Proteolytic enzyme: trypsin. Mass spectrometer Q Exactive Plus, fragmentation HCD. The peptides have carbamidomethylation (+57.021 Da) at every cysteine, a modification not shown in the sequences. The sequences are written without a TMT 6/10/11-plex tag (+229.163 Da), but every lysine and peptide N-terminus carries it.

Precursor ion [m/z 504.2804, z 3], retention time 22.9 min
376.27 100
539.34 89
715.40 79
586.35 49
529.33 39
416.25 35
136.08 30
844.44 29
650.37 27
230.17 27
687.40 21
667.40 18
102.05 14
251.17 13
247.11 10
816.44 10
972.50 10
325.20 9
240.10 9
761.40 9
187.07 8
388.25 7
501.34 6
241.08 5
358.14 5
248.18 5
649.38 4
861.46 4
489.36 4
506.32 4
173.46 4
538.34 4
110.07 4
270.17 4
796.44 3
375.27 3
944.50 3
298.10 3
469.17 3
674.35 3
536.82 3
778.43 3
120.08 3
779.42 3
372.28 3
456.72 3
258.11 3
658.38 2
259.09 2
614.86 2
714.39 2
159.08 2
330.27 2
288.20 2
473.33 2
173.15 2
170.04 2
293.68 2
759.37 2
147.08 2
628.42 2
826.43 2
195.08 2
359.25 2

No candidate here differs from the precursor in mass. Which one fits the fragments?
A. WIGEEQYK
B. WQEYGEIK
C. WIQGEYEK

Final answer: A, WIGEEQYK. The b and y ions that match come to 11 for A, 3 for B and 3 for C.

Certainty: high, 99%
Peak labels: 376.27 [y(1)], 539.34 [y(2)], 270.17 [y(2)²⁺], 667.40 [y(3)], 796.44 [y(4)], 416.25 [b(1)], 529.33 [b(2)], 586.35 [b(3)], 715.40 [b(4)], 844.44 [b(5)], 972.50 [b(6)], 359.25 [y(1)-NH3], 650.37 [y(3)-NH3], 778.43 [y(4)-H2O], 779.42 [y(4)-NH3], 826.43 [b(5)-H2O], 388.25 [a(1)], 501.34 [a(2)], 687.40 [a(4)], 816.44 [a(5)], 944.50 [a(6)], 159.08 [int GE-CO], 187.07 [int GE], 240.10 [int EQ-H2O], 241.08 [int EE-H2O], 258.11 [int EQ], 259.09 [int EE], 102.05 [Imm-E], 136.08 [Imm-Y], 230.17 [cleaved tag]